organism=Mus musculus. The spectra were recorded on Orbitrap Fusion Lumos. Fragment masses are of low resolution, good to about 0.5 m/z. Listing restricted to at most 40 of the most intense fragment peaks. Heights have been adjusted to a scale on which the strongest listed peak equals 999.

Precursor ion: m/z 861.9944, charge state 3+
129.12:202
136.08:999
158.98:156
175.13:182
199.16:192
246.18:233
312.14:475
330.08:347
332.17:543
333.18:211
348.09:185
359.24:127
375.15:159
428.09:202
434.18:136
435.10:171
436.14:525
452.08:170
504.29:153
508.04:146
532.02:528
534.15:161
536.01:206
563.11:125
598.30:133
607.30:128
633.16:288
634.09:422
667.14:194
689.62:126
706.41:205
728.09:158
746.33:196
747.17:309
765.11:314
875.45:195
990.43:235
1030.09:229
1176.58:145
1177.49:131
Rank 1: ESLGS[Phospho]EEES[Phospho]GKDWDELEEEAR, 35%; or ES[Phospho]LGSEEES[Phospho]GKDWDELEEEAR, 35%; or ES[Phospho]LGS[Phospho]EEESGKDWDELEEEAR, 30%
The peaks do not settle the modification site.
Species: Mus musculus; Measured neutral mass: 2582.961 Da
Marked peaks for the leading candidate:
| m/z | ion |
|---|---|
| 312.14 | b3-H2O+ |
| 330.08 | b3+ |
| 633.16 | y5+ |
| 990.43 | y8+ |
| 246.18 | y2+ |
| 746.33 | y6+ |
| 875.45 | y7+ |
| 199.16 | b2-H2O+ |
| 175.13 | y1+ |
| 534.15 | b10-H3PO4++ |
| 375.15 | y3+ |
| 158.98 | Imm-W |
| 504.29 | y4+ |
| 1176.58 | y9+ |
| 598.30 | b11-H3PO4++ |
| 1177.49 | y9+ 13C |